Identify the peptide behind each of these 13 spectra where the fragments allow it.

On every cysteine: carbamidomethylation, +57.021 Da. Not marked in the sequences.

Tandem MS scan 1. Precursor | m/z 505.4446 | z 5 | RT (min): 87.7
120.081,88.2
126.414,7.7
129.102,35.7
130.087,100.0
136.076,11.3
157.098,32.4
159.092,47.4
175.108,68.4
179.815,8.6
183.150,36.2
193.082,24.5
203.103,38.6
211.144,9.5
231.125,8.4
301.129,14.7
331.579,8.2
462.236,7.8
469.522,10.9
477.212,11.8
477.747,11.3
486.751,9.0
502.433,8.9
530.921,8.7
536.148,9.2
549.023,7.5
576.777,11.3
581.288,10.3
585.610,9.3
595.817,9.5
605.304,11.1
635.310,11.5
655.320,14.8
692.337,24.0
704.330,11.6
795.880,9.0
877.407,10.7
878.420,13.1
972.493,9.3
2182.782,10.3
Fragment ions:
ion	m/z
y2	193.082
y4	477.212
y5	605.304
y6	692.337
y7	878.420
y14(2+)	877.407
y17(3+)	704.330
b2	203.103
a2	175.108
internal-PL-CO	183.150
internal-PL	211.144
internal-YH	301.129
internal-GFKE	462.236
immonium F	120.081
immonium Y	136.076
immonium W	159.092
Candidates:
  TTPLYHGFKEVEENWSKHFSS [very likely]

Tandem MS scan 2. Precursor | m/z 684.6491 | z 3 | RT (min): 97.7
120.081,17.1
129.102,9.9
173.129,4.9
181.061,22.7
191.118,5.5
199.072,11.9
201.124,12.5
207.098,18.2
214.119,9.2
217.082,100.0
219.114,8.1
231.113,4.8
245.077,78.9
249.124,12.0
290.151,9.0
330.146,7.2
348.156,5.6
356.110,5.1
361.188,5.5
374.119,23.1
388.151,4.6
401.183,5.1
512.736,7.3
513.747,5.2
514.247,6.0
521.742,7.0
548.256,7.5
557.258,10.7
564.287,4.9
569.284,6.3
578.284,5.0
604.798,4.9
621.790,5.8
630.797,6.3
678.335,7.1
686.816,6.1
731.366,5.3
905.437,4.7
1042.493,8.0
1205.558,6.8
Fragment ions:
ion	m/z
y2	207.098
y8	905.437
y9	1042.493
y10	1205.558
b2	245.077
b3	374.119
b3-H2O	356.110
a2	217.082
internal-SL-CO	173.129
internal-FA-CO	191.118
internal-SL	201.124
internal-AAA	214.119
internal-FA	219.114
internal-FAA	290.151
internal-EFA-H2O	330.146
internal-EFA	348.156
internal-FAAA	361.188
immonium F	120.081
Candidates:
  DEEFAAALYHFN(deam)HSLVTS [likely]

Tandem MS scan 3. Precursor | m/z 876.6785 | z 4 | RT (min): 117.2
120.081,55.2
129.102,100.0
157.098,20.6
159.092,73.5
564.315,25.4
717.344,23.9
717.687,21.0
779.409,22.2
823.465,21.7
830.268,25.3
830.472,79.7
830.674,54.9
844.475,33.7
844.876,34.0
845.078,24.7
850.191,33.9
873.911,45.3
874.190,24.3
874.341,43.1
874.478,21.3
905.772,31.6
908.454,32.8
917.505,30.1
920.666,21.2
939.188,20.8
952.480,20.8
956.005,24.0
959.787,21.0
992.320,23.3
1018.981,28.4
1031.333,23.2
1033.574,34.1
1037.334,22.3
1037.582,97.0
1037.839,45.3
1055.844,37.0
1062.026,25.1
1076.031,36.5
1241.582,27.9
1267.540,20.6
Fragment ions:
ion	m/z
y6	564.315
y8	779.409
y9	908.454
y12	1241.582
b11	1267.540
b18(2+)	1018.981
b19(3+)	717.344
y2-H2O	157.098
immonium F	120.081
immonium W	159.092
Candidates:
  DSWKDASGWSFIAQQKSNLITTMENTKFGGVG [toss-up]

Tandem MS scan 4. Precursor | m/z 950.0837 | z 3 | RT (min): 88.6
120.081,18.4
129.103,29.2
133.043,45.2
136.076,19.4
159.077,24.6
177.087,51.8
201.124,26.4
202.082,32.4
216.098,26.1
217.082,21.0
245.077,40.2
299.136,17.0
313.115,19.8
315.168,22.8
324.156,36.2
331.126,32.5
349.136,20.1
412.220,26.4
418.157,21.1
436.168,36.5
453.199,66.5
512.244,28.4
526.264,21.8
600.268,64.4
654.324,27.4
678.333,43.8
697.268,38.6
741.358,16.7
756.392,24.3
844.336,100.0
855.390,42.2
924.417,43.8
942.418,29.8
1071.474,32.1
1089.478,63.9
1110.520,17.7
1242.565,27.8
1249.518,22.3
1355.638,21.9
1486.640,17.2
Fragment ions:
ion	m/z
y2	177.087
y4	349.136
y5	436.168
y11	1089.478
y12	1249.518
b2	245.077
b6	697.268
b7	844.336
b14	1486.640
y2-H2O	159.077
y3-H2O	216.098
y4-H2O	331.126
y5-H2O	418.157
y11-H2O	1071.474
a2	217.082
internal-SN	202.082
internal-PSN	299.136
internal-SNI	315.168
internal-EPP	324.156
internal-PSNL	412.220
internal-EPPE	453.199
internal-PSNLN	526.264
internal-PPEEF	600.268
internal-PSNLNQ	654.324
immonium F	120.081
immonium C(cam)	133.043
Candidates:
  DEPPEEFPSASVSNICPSNLNQSN(deam)GTG [very likely]

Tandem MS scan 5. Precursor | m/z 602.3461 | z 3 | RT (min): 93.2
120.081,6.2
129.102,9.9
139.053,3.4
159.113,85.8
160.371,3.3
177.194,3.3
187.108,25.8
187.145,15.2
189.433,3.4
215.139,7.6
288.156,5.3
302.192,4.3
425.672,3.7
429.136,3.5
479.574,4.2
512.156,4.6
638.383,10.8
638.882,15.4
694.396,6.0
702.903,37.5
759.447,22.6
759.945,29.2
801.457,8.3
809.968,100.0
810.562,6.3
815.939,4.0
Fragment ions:
ion	m/z
y3(2+)	187.145
y12(2+)	702.903
y13(2+)	759.447
y14(2+)	809.968
b2	187.108
b3	288.156
b8	801.457
y12-NH3(2+)	694.396
a2	159.113
internal-TI	215.139
y13(2+) M+1	759.945
Candidates:
  SVTIVMGLECLKTKLI [very likely]

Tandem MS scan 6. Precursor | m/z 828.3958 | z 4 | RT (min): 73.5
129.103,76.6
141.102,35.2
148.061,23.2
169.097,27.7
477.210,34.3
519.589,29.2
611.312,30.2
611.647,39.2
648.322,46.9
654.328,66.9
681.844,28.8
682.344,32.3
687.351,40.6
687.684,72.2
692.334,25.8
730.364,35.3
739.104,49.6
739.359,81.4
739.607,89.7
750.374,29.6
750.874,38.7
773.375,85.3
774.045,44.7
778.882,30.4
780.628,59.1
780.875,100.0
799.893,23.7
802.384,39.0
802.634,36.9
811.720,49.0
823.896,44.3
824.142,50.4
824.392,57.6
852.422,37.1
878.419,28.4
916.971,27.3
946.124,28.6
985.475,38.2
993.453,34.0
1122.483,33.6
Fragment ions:
ion	m/z
y4	477.210
y6	692.334
y7	878.419
y8	993.453
y9	1122.483
b12(2+)	681.844
b13(2+)	750.374
b14(2+)	778.882
b14(3+)	519.589
b15(2+)	852.422
b16(3+)	611.312
b17(3+)	654.328
b18(3+)	687.351
b19(3+)	730.364
b20(3+)	773.375
b21(3+)	811.720
prec-H2O(4+)	823.896
prec-NH3(4+)	824.142
b16(3+) M+1	611.647
b12(2+) M+1	682.344
b18(3+) M+1	687.684
b13(2+) M+1	750.874
prec-NH3(4+) M+1	824.392
Candidates:
  DSNSRRATTPLYHGFKEVEEN(deam)WSKHFSS [likely]
  DSNSRRATTPLYHGFKEVEENWSKHFSS at M+1 [long shot]
A deamidated peptide is hard to tell from a heavier isotope of the unmodified one.

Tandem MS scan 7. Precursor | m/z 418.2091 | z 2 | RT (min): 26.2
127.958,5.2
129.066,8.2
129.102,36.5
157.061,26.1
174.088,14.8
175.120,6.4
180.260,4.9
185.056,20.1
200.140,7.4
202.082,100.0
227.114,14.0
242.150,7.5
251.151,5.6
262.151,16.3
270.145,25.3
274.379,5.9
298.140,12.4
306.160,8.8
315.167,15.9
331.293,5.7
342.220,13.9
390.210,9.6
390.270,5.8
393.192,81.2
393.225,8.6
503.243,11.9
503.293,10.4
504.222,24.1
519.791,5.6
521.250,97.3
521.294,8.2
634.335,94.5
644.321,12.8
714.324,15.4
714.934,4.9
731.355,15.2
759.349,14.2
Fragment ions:
ion	m/z
y2	306.160
y3	393.192
y4	521.250
y5	634.335
b2	202.082
b3	315.167
y4-H2O	503.243
y4-NH3	504.222
y6-NH3	731.355
b2-NH3	185.056
b3-NH3	298.140
a2	174.088
internal-LQ	242.150
Candidates:
  SNLQSRM [near certain]

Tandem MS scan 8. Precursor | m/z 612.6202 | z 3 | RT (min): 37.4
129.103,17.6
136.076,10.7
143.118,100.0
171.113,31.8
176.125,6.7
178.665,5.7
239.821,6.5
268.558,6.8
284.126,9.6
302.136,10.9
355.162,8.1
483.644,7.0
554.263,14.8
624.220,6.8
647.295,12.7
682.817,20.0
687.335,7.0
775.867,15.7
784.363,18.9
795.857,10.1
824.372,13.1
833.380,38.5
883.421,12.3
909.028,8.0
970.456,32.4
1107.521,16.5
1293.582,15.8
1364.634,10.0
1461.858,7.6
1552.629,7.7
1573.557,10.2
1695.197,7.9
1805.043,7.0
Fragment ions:
ion	m/z
y8	784.363
y9	883.421
y10	970.456
y11	1107.521
y11(2+)	554.263
y13	1293.582
y13(2+)	647.295
y14	1364.634
y14(2+)	682.817
y16(2+)	775.867
y17(2+)	833.380
b2	171.113
y17-H2O(2+)	824.372
b4-H2O	355.162
a2	143.118
internal-VDS-H2O	284.126
internal-VDS	302.136
immonium Y	136.076
Candidates:
  AVDSVAGEHSVSGRSSAYG [very likely]

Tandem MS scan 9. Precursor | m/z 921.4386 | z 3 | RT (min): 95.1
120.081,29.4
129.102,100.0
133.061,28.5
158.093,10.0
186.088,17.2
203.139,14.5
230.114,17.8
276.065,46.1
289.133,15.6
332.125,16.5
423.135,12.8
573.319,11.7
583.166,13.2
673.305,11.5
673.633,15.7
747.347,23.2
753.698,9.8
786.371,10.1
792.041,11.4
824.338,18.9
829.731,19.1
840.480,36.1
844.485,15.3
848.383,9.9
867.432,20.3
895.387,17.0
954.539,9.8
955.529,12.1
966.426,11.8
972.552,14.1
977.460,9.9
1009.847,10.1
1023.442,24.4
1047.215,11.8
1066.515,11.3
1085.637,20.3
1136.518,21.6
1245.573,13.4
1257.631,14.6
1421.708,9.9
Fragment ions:
ion	m/z
y5	573.319
y8	840.480
y12	1257.631
b8	977.460
b11	1245.573
y1-NH3	158.093
y2-NH3	289.133
immonium F	120.081
Candidates:
  EDFLQGRMPGNPYSSNEPGIGPLMR [toss-up]

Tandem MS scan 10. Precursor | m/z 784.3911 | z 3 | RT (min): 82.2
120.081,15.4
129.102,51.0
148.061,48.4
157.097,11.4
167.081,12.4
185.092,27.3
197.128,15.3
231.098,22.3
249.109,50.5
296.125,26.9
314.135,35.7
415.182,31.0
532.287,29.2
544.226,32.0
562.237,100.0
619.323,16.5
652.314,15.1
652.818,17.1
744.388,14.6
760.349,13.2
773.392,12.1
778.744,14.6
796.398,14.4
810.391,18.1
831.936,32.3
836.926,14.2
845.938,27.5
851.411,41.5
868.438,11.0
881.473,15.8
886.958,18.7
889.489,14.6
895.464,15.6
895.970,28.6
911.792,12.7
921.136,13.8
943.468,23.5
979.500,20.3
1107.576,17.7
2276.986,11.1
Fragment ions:
ion	m/z
y1	148.061
y2	249.109
y5	562.237
b4	532.287
b5	619.323
b7	851.411
b8	979.500
b9	1107.576
b14(2+)	796.398
b15(2+)	845.938
b16(2+)	895.464
y2-H2O	231.098
y5-H2O	544.226
b15-H2O(2+)	836.926
b16-NH3(2+)	886.958
internal-GV-CO	129.102
internal-GV	157.097
internal-PS-H2O	167.081
internal-PS	185.092
internal-VP	197.128
internal-PSE-H2O	296.125
internal-PSE	314.135
internal-PSET	415.182
immonium F	120.081
b16(2+) M+1	895.970
Candidates:
  DRFLSTMKQN(deam)ALQGVVPSETE [likely]
  DRFLSTMKQNALQ(deam)GVVPSETE [long shot]
Same sequence; the site is what is uncertain.

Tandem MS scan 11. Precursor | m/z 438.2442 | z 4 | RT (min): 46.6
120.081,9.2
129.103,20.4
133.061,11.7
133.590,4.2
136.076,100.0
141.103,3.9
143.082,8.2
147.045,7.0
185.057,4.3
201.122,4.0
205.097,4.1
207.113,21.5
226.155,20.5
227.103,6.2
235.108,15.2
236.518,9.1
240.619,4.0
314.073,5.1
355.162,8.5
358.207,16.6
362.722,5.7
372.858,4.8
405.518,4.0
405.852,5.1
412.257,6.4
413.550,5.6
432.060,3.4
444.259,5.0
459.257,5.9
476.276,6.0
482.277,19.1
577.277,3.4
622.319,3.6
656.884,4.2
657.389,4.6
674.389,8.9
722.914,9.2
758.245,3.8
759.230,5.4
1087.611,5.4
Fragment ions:
ion	m/z
y1	133.061
y3	358.207
y4	459.257
y5	622.319
y11(2+)	674.389
y12(2+)	722.914
y12(3+)	482.277
b2	235.108
a2	207.113
internal-AA	143.082
internal-PK	226.155
internal-PE	227.103
internal-PEQ	355.162
immonium Y	136.076
Candidates:
  YAAPEQIKKVYTPKN [near certain]

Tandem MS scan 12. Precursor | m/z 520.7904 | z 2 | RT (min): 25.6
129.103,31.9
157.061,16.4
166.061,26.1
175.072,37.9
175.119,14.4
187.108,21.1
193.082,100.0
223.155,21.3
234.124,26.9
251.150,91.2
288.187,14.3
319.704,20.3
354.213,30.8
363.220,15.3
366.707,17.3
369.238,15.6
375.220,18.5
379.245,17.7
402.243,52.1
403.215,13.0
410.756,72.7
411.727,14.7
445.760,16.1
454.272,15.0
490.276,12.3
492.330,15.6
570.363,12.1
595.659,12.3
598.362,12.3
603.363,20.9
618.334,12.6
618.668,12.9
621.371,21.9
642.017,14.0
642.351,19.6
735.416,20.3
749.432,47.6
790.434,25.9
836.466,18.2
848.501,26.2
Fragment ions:
ion	m/z
y2	193.082
y7	790.434
b2	251.150
b3	379.245
b4	492.330
b5	621.371
b6	749.432
b6(2+)	375.220
b7	848.501
y2-H2O	175.072
b5-H2O	603.363
b6-NH3(2+)	366.707
a2	223.155
internal-VS	187.108
Candidates:
  LHKLEQVSS [near certain]

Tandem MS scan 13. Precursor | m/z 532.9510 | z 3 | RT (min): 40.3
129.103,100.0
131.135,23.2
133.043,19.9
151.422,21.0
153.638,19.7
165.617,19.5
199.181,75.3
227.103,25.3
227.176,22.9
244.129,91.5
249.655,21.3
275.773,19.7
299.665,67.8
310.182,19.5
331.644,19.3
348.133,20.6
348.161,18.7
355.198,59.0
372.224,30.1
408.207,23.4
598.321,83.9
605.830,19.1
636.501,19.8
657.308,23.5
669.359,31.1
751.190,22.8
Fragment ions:
ion	m/z
y2	244.129
y3	372.224
y5	598.321
y5(2+)	299.665
y6	669.359
y11(2+)	605.830
b2	227.176
y2-NH3	227.103
y3-NH3	355.198
a2	199.181
immonium C(cam)	133.043
Candidates:
  LLCKVNEAAPEKPQ [very likely]

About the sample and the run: The protease used was Asp-N. Fragmentation: HCD; instrument: Orbitrap Exploris 480.